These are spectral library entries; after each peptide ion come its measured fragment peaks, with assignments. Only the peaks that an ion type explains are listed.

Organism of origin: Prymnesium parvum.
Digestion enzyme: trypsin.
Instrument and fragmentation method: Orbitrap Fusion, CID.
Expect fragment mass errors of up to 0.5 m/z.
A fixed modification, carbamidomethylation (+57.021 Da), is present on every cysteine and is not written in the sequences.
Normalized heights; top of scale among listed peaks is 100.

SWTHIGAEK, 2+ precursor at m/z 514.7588
246.19 / 29 = a(2)
258.09 / 9 = y(2)-H2O
274.13 / 36 = b(2)
276.19 / 4 = y(2)
375.21 / 8 = b(3)
378.16 / 18 = y(7)++
404.20 / 26 = y(4)
505.73 / 100 = parent-H2O++
625.36 / 16 = b(5)
654.40 / 29 = y(6)
753.39 / 4 = b(7)
755.48 / 97 = y(7)
756.45 / 2 = y(7) isotope
882.44 / 11 = b(8)
Posterior probability: 99%

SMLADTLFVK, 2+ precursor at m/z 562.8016
191.08 / 18 = a(2)
219.13 / 57 = b(2)
246.14 / 8 = y(2)
332.20 / 18 = b(3)
393.24 / 13 = y(3)
403.15 / 20 = b(4)
453.80 / 8 = y(8)++
506.31 / 7 = y(4)
518.28 / 9 = b(5)
553.80 / 25 = parent-H2O++
793.41 / 50 = y(7)
906.55 / 100 = y(8)
978.51 / 11 = b(9)
Posterior probability: 99%

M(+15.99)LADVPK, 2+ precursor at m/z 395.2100
129.12 / 8 = y(1)-H2O
147.11 / 10 = y(1)
226.16 / 5 = y(2)-H2O
227.18 / 40 = y(2)-NH3
233.15 / 60 = a(2)
243.11 / 9 = b(2)-H2O
244.13 / 52 = y(2)
261.16 / 31 = b(2)
332.16 / 10 = b(3)
343.21 / 26 = y(3)
386.24 / 94 = parent-H2O++
447.23 / 24 = b(4)
458.29 / 19 = y(4)
528.31 / 5 = b(5)-H2O
529.33 / 100 = y(5)
642.37 / 12 = y(6)
Posterior probability: 99%

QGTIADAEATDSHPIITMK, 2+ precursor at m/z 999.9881
379.27 / 28 = y(3)
382.25 / 5 = b(4)-H2O
383.09 / 8 = b(4)-NH3
454.19 / 15 = b(5)-NH3
492.36 / 10 = y(4)
558.28 / 24 = a(6)
569.13 / 5 = b(6)-NH3
586.18 / 4 = b(6)
640.39 / 12 = b(7)-NH3
702.44 / 79 = y(6)
707.38 / 11 = y(13)++
764.91 / 4 = y(14)++
768.39 / 5 = b(8)-H2O
769.33 / 14 = b(8)-NH3
800.35 / 8 = y(15)++
839.51 / 27 = y(7)
907.45 / 6 = y(17)++
926.56 / 61 = y(8)
936.11 / 6 = y(18)++
940.39 / 4 = b(10)-H2O
941.42 / 7 = b(10)-NH3
990.94 / 100 = parent-H2O++
1041.59 / 24 = y(9)
1055.48 / 9 = b(11)-H2O
1073.45 / 12 = b(11)
1124.56 / 4 = y(10)-H2O
1142.57 / 34 = y(10)
1213.82 / 28 = y(11)
1214.79 / 3 = y(11) isotope
1269.58 / 4 = a(13)
1280.55 / 21 = b(13)-NH3
1297.55 / 17 = b(13)
1342.68 / 29 = y(12)
1413.77 / 38 = y(13)
1507.70 / 6 = b(15)
1528.74 / 31 = y(14)
1599.80 / 15 = y(15)
1602.85 / 5 = b(16)-H2O
1603.70 / 32 = b(16)-NH3
1620.79 / 11 = b(16)
1704.94 / 10 = b(17)-NH3
1835.94 / 6 = b(18)-NH3
Posterior probability: 99%